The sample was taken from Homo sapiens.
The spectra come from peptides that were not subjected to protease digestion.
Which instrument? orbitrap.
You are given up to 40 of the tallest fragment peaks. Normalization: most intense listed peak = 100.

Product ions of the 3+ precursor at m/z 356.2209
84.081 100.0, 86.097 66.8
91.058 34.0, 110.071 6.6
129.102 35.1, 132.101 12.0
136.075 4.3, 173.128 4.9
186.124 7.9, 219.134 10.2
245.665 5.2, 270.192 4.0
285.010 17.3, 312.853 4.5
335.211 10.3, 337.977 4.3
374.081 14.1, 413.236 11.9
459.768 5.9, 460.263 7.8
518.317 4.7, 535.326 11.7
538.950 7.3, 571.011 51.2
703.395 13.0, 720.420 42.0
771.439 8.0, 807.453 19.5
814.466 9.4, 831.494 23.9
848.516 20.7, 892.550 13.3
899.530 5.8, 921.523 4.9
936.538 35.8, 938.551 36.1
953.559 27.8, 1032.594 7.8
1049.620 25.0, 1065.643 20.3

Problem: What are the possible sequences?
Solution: KLRHQGKSL (very strong)

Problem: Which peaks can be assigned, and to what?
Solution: y1 132.101 | y2 219.134 | y7^2 413.236 | y8 938.551 | b6 720.420 | b7 848.516 | y7-H2O 807.453 | y8-NH3 921.523 | b4-NH3 518.317 | b6-NH3 703.395 | b7-NH3 831.494 | b8-NH3^2 459.768 | imm K-NH3 84.081 | imm L/I 86.097 | imm H 110.071

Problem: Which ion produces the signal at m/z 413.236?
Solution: The peak at m/z 413.236 comes from y7^2, that is, the last 7 residues (RHQGKSL), charge 2+.

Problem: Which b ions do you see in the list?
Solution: b6 and b7.